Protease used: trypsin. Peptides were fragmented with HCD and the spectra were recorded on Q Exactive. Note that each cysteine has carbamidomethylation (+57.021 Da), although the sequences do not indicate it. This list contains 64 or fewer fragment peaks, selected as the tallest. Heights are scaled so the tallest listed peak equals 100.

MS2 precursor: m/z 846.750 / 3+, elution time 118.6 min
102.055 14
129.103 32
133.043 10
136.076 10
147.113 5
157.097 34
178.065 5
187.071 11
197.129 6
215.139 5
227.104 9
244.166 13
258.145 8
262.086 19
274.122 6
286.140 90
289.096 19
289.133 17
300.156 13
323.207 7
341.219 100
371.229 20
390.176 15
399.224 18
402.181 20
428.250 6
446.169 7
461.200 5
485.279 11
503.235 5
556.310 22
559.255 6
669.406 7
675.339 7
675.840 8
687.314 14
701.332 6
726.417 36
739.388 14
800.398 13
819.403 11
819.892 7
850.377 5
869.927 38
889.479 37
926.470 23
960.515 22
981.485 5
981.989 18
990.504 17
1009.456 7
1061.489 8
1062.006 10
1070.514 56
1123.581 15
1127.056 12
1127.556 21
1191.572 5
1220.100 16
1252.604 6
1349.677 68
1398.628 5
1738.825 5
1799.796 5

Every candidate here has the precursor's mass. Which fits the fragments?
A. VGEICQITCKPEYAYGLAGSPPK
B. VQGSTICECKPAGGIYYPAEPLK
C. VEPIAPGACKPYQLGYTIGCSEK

A (VGEICQITCKPEYAYGLAGSPPK). b and y ions matched: 26 for A, 3 for B and 3 for C.

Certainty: 99%
Identified fragments:
102.055	imm E
129.103	a2
133.043	imm C(cam)
136.076	imm Y
147.113	y1
157.097	b2
187.071	internal GE
197.129	internal IT-18
215.139	internal IT
227.104	internal PE
244.166	y2
258.145	a3
262.086	internal TC
274.122	internal IC
286.140	b3
289.096	internal CQ
289.133	internal CK
300.156	internal GEI
323.207	y3-18
341.219	y3
371.229	a4
399.224	b4
402.181	internal ICQ
428.250	y4
556.310	y6
559.255	b5
675.339	y13^2
675.840	y13^2 M+1
687.314	b6
726.417	y8
739.388	y14^2
800.398	b7
819.403	y15^2
869.927	y16^2
889.479	y9
926.470	y17^2
960.515	y10
981.485	y18-18^2
981.989	y18-17^2
990.504	y18^2
1062.006	y19-17^2
1070.514	y19^2
1123.581	y11
1127.056	y20^2
1127.556	y20^2 M+1
1191.572	y21^2
1220.100	y22^2
1349.677	y13
1398.628	b12-17